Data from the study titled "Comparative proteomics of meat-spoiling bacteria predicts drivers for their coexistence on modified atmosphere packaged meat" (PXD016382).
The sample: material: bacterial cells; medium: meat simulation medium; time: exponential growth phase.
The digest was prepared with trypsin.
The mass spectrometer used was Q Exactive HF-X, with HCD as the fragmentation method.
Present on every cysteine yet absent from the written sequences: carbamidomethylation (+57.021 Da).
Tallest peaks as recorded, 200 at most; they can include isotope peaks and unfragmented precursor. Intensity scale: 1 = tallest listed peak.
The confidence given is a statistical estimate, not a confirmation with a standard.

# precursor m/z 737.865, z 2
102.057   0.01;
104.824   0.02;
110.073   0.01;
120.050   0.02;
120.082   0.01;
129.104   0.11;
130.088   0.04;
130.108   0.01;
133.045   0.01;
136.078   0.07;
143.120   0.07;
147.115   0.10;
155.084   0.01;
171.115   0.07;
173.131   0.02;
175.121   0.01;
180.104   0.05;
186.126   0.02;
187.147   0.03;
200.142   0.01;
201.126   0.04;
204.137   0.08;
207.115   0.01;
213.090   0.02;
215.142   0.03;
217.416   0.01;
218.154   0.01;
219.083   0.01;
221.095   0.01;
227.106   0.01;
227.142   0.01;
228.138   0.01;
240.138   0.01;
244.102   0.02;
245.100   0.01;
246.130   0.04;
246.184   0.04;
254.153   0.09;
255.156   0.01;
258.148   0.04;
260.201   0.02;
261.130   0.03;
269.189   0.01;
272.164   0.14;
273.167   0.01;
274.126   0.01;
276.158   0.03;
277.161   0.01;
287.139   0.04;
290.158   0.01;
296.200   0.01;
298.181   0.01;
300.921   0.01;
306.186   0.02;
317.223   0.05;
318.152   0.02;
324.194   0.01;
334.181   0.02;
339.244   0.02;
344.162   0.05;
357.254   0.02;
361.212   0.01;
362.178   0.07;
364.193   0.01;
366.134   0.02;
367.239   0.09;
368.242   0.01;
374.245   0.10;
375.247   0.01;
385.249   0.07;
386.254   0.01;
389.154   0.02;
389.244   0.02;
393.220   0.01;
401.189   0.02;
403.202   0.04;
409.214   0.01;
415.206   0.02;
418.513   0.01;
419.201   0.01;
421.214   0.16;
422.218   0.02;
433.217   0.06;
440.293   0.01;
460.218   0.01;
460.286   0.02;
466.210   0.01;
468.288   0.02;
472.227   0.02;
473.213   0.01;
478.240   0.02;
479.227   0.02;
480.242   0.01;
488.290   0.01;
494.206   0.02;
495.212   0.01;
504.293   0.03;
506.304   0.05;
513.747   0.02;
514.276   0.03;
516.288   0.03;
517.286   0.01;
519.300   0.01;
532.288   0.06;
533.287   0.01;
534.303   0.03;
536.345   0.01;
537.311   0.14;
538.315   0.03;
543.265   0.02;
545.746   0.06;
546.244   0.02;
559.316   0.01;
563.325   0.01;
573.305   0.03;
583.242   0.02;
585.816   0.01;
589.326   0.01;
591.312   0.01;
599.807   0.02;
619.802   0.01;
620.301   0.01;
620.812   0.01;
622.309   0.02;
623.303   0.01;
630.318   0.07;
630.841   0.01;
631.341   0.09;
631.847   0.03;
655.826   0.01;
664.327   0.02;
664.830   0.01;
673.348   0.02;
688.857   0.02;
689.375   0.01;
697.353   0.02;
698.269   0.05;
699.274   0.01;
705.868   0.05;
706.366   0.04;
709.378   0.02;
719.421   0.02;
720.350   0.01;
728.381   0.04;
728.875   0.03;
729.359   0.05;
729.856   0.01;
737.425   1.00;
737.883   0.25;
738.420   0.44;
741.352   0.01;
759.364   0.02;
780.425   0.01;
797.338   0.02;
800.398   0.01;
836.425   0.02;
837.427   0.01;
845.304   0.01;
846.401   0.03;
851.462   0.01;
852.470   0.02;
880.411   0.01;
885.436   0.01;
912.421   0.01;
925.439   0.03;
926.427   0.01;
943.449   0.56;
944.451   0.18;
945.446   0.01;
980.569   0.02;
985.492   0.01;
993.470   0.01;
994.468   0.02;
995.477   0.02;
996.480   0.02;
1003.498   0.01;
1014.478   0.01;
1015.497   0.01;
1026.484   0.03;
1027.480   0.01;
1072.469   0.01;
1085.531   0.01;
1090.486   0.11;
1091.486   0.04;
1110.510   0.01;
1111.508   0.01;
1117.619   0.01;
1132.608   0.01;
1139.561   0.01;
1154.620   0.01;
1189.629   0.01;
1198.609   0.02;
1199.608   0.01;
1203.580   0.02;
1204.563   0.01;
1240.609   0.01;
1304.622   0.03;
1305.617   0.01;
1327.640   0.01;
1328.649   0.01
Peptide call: AVTLM(+15.99)PSEGPDDVK (confidence 99%)
PTMs: oxidation on M5 | Formula: C62H103N15O24S | Calculated mass: 1473.7021 Da | Intensity explained: 38% | Precursor neutral mass: 1473.715 Da | Order not shown by the fragments: A1-V2, G9-D11
Peak assignments: 943.449 is y9 | 944.451 is y9 13C | 272.164 is b3 | 129.104 is y1-H2O | 1090.486 is y10 | 147.115 is y1 | 254.153 is b3-H2O | 367.239 is b4-H2O | 385.249 is b4 | 143.120 is a2 | 171.115 is b2 | 630.318 is y6 | 362.178 is TLM(+15.99) internal | 545.746 is y10^2+ | 532.288 is b5 | 705.868 is precursor-CH4SO^2+ | 729.359 is precursor-NH3^2+ | 1091.486 is y10 13C | 246.184 is y2 | 201.126 is VT internal | 706.366 is precursor-CH4SO^2+ 13C | 130.088 is y1-NH3 | 1026.484 is y10-CH4SO | 514.276 is b5-H2O | 187.147 is TL-CO internal | 261.130 is LM(+15.99) internal | 215.142 is TL internal | 846.401 is y8 | 504.293 is a5 | 925.439 is y9-H2O | 1304.622 is y12 | 546.244 is y10^2+ 13C | 357.254 is a4 | 759.364 is y7 | 468.288 is b5-CH4SO | 1203.580 is y11 | 213.090 is PD internal | 583.242 is PSEGPD internal | 173.131 is VT-CO internal | 513.747 is y10-CH4SO^2+ | 472.227 is y9^2+ | 130.108 is y1-H2O 13C | 1027.480 is y10-CH4SO 13C | 368.242 is b4-H2O 13C | 945.446 is y9 13C2 | 1305.617 is y12 13C | 245.100 is M(+15.99)P internal | 1072.469 is y10-H2O | 155.084 is GP internal | 533.287 is b5 13C | 273.167 is b3 13C | 729.856 is precursor-NH3^2+ 13C | 361.212 is y3 | 255.156 is b3-H2O 13C | 926.427 is y9-NH3 | 741.352 is y7-H2O | 102.057 is imm(E) | 386.254 is b4 13C